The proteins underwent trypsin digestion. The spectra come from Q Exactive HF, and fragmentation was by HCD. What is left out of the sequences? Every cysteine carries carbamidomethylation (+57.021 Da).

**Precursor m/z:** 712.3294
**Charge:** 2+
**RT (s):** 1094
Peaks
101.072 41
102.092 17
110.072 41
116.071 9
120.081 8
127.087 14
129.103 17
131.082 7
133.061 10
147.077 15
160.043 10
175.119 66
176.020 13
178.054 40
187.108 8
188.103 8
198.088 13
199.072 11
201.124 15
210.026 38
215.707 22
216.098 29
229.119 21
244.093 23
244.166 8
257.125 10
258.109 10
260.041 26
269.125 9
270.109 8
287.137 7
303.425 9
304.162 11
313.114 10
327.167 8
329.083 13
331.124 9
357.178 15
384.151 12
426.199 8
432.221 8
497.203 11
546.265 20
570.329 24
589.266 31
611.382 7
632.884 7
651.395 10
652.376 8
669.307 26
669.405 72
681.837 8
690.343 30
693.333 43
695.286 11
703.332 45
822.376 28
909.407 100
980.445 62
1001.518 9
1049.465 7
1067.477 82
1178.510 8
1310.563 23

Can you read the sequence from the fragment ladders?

Precursor m/z = 712.3294, charge = 2+, neutral mass = 1422.644 Da.

y ions in order from the C-terminus, measured from water plus a proton (19.018):
y1 175.119: +156.101 = R
y2 304.162: +129.043 = E
y3 432.221: +128.059 = Q
y4 546.265: +114.044 = N
y5 693.333: +147.068 = F
y6 822.376: +129.043 = E
y7 909.407: +87.031 = S
y8 980.445: +71.038 = A
y9 1067.477: +87.032 = S
y11 1310.563: +243.086 = a mass that would fit D + Q, or E + N, or G + W
Remaining mass between the last y ion and MH+: 113.09 = L/I

Beginning at a proton (1.007), read the b ions from the N-terminus:
b2 229.119: +228.112 = a mass that would fit D + L/I, or E + V, or M + P
b3 357.178: +128.059 = Q

Across the two ladders, b 229.119 to the complement of y 1310.563: 115.02 = D

The assignment is IDQSASEFNQER, and calculation gives its mass as 1422.638 Da. The ladders do not distinguish L from I.

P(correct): 0.99
Fragment annotation: 101.072 immonium Q, 120.081 immonium F, 175.119 y1, 188.103 internal-QS-CO, 198.088 internal-QS-H2O, 201.124 a2, 216.098 internal-QS, 229.119 b2, 244.093 internal-DQ, 258.109 internal-QE, 287.137 y2-NH3, 304.162 y2, 313.114 internal-DQS-H2O, 331.124 internal-DQS, 357.178 b3, 426.199 b4-H2O, 432.221 y3, 546.265 y4, 589.266 y10-H2O++, 693.333 y5, 822.376 y6, 909.407 y7, 980.445 y8, 1049.465 y9-H2O, 1067.477 y9, 1178.510 y10-NH3, 1310.563 y11